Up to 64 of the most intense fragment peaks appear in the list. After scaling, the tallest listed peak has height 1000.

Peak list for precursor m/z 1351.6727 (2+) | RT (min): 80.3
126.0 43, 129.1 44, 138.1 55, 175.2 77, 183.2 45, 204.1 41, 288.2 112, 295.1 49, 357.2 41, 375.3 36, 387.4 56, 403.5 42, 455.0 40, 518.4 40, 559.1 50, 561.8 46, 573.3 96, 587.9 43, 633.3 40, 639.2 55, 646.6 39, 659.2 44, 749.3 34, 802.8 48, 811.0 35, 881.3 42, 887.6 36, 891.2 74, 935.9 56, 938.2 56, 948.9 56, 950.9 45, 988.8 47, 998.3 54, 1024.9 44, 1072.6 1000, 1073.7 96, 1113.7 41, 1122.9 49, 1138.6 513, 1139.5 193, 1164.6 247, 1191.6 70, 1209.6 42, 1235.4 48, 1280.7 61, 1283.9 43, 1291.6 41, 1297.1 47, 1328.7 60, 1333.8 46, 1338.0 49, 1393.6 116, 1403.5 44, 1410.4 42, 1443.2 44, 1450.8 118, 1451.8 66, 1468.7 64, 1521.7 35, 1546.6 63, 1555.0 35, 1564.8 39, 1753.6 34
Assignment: TGSEPSPPQGGGSLGPSAPPEEIWVLR (0.99)
PTMs: none
From protein: Caskin-1 (Caskin1, Q6P9K8)
Taxon: Mus musculus
Order taken from the database: T1-E4, P5-S6, P7-Q9, G10-L14, P16-S17, P19-I23
Matched peaks: 1072.6 -> y21^2, 1138.6 -> y9, 1164.6 -> y23^2, 1450.8 -> y13, 1393.6 -> y12, 288.2 -> y2, 573.3 -> y4, 175.2 -> y1, 1191.6 -> y10-18, 1451.8 -> y13 13C, 1546.6 -> b18-18, 387.4 -> y3, 559.1 -> b6, 1235.4 -> b14-17, 1209.6 -> y10, 881.3 -> b9, 1291.6 -> b15-18, 357.2 -> b4-18, 1564.8 -> b18, 375.3 -> b4

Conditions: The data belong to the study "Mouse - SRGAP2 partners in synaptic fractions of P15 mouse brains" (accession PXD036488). The sample analysed here came from Mus musculus. Experimental condition: strain: Swiss; material: brain synaptic membrane fraction; time: postnatal day 15; extract: co-immunoprecipitation, on-bead tryptic digest. The peptides result from digestion with trypsin. The spectra come from Orbitrap Fusion, and fragmentation was by HCD. Fragments were measured at unit resolution, so match them within 0.5 m/z.